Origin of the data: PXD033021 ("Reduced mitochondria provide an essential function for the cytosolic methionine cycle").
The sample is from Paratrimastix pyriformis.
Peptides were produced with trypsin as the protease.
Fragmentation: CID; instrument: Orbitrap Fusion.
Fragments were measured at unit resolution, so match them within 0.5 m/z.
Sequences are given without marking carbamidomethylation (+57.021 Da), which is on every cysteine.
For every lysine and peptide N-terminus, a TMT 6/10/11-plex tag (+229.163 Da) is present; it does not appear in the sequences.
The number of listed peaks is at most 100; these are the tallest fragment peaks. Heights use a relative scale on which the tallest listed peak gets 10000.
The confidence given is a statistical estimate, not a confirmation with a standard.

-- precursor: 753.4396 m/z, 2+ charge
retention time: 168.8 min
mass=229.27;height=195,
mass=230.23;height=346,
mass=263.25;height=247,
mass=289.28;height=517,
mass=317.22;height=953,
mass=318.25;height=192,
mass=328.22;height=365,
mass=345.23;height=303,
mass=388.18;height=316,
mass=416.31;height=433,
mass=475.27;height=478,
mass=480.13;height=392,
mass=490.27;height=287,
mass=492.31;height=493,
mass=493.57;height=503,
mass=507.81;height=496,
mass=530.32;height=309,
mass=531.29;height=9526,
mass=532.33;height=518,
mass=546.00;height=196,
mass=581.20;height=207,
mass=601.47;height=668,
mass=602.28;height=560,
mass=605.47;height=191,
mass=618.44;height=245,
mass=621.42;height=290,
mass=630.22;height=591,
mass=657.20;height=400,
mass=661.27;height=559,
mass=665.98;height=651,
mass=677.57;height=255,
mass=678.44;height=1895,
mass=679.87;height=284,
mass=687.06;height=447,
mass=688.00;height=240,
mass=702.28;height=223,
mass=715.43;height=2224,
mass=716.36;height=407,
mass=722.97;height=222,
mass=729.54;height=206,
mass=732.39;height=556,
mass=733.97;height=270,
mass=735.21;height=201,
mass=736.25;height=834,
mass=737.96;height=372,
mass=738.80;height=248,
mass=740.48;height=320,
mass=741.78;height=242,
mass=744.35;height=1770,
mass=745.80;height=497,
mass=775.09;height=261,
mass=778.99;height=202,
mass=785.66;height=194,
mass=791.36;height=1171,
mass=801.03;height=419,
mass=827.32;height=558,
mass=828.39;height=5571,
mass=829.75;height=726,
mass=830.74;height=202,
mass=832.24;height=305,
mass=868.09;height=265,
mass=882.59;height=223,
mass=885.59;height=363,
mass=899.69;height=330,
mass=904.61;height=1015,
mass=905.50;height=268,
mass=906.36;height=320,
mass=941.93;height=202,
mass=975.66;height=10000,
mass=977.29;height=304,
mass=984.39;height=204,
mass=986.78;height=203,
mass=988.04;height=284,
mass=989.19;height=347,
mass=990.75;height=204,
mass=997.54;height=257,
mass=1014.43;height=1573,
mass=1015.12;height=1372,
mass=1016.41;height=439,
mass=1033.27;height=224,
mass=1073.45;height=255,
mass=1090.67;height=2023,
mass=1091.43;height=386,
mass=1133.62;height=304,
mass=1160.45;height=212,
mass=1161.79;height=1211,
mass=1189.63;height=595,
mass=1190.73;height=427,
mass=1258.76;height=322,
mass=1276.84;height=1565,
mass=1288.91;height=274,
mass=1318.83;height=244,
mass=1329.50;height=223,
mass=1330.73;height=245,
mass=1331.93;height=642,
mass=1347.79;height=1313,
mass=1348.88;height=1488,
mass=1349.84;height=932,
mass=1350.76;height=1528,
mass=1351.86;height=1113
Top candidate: SVDALLWFLGR
Conf.: 0.99
Modified residues: only the fixed ones | Elemental formula: C69[13C]4H113N16[15N]O17 | Calculated mass: 1504.8605 Da | Backbone bonds with an ion: 8 of 10 | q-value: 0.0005 | Protein's organism: Paratrimastix pyriformis | Termini: one end was not made by the enzyme
Explained peaks: 345.23 (y(3) +LGR), 492.31 (y(4) +F), 678.44 (y(5) +W), 791.36 (y(6) +L), 904.61 (y(7) +L), 975.66 (y(8) +A), 1090.67 (y(9) +D), 1189.63 (y(10) +V), 317.22 (b(1) +S), 416.31 (b(2) +V), 531.29 (b(3) +D), 715.43 (b(5) +AL), 828.39 (b(6) +L), 1014.43 (b(7) +W), 1161.79 (b(8) +F), 328.22 (y(3)-17), 475.27 (y(4)-17), 289.28 (a(1)), 744.35 (parent-18(2+)), 532.33 (b(3)+i), 716.36 (b(5)+i), 905.50 (y(7)+i), 1190.73 (y(10)+i)